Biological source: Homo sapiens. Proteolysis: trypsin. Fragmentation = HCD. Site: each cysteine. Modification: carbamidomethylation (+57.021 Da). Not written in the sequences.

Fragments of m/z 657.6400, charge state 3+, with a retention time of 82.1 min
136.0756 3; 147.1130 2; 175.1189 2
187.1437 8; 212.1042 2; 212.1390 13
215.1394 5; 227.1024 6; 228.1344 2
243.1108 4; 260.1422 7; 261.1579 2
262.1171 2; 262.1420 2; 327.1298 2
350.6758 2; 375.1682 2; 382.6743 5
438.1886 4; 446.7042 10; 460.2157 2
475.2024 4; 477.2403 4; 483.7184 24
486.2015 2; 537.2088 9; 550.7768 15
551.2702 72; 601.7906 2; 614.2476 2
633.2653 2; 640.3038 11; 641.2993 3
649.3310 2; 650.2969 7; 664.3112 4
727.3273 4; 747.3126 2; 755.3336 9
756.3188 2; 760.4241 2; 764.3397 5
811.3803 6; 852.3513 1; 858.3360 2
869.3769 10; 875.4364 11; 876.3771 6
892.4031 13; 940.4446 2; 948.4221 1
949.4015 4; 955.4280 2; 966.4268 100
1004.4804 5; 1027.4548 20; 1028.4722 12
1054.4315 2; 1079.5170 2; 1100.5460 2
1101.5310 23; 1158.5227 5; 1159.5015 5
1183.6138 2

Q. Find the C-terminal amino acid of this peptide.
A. It is arginine (R).

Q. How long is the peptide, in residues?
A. 16 amino acid residues.

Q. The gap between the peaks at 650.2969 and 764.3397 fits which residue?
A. The residue mass of asparagine (N) is 114.0429, which matches the gap of 114.0428.

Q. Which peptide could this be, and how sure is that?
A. {"FNQM[Oxidation]LNQIPNDYQSSR": 0.99}

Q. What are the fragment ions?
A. Y immonium at 136.0756, y1 at 175.1189, internal PN at 212.1042, internal LN at 228.1344, internal NQ at 243.1108, b2 at 262.1171, internal PND at 327.1298, internal M[Oxidation]LN at 375.1682, y4-NH3 at 460.2157, y8-NH3 2+ at 475.2024, y4 at 477.2403, y8 2+ at 483.7184, b4 at 537.2088, b5-NH3 at 633.2653, y5 at 640.3038, b5 at 650.2969, b6-NH3 at 747.3126, y6 at 755.3336, b6 at 764.3397, y7-NH3 at 852.3513, y7 at 869.3769, b7 at 892.4031, y8-H2O at 948.4221, y8-NH3 at 949.4015, y8 at 966.4268, y9 at 1079.5170

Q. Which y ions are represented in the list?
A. y1, y4, y5, y6, y7, y8 and y9.

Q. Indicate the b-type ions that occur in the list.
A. b2, b4, b5, b6 and b7.

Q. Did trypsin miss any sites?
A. Count: 0.

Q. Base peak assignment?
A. The peak at m/z 966.4268 belongs to y8, i.e. the last 8 residues (PNDYQSSR), charge 1+.